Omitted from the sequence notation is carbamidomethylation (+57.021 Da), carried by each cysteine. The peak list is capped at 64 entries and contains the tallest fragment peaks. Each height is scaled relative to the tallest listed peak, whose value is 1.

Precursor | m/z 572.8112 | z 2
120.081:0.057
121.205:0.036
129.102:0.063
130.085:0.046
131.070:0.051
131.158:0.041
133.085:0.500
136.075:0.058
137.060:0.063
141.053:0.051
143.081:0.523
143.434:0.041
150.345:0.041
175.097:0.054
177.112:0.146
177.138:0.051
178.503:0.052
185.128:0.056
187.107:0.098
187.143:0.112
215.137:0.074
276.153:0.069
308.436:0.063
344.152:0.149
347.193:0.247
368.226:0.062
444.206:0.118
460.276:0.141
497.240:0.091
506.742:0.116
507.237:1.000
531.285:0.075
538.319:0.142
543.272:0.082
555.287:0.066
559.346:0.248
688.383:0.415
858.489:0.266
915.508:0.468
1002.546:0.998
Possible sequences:
#1 (+43.01)-VSGGLEVLAEK (confidence 99%)
Mods: carbamylation on the N-terminus
Chemical formula: C49H85N13O18
Monoisotopic mass: 1143.6136 Da
Matched intensity: 52%
Residues the ladder does not order: E10-K11
Annotated peaks: 276.15 -> y2, 347.19 -> y3, 460.28 -> y4, 559.35 -> y5, 688.38 -> y6, 858.49 -> y8, 915.51 -> y9, 1002.55 -> y10, 143.08 -> b1, 344.15 -> b4, 129.10 -> y1-18, 130.09 -> y1-17, 185.13 -> internal-LA

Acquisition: Taxonomy: Homo sapiens. Digested with trypsin. MS/MS fragmentation: HCD.